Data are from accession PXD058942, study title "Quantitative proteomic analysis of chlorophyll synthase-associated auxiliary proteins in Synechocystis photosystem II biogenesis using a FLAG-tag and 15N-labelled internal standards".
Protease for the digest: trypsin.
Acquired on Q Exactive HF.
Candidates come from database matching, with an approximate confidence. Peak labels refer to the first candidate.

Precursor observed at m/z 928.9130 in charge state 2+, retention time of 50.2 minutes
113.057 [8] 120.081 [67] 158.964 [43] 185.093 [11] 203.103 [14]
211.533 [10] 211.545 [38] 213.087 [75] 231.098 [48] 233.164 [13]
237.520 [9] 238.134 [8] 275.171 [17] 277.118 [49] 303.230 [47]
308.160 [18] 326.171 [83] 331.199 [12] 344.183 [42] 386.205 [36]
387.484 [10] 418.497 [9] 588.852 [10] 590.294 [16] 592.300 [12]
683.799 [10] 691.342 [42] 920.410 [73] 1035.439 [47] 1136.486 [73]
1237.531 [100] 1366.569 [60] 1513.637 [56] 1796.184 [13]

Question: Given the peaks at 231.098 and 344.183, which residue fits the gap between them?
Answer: The two peaks differ by 113.085; this matches leucine or isoleucine (L/I), residue mass 113.084.

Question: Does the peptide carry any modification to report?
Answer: No, none to report.

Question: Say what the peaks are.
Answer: 275.17 is y(2) | 590.29 is y(4) | 691.34 is y(5) | 920.41 is y(8) | 1035.44 is y(9) | 1136.49 is y(10) | 1237.53 is y(11) | 1366.57 is y(12) | 1513.64 is y(13) | 231.10 is b(2) | 344.18 is b(3) | 386.21 is y(3)-H2O | 213.09 is b(2)-H2O | 326.17 is b(3)-H2O | 203.10 is a(2) | 277.12 is internal-FE | 120.08 is immonium F

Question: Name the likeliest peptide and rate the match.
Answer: ETIFETTDGGDTWEQK
Probability: 99%
Next best: none in contention

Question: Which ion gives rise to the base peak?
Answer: The signal at m/z 1237.531 corresponds to y(11), namely the last 11 residues (TTDGGDTWEQK), charge 1+.

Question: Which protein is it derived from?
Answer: Photosystem II assembly lipoprotein Ycf48 (ycf48, P73069), residues 70 to 85.

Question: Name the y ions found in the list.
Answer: y2, y4, y5, y8, y9, y10, y11, y12 and y13.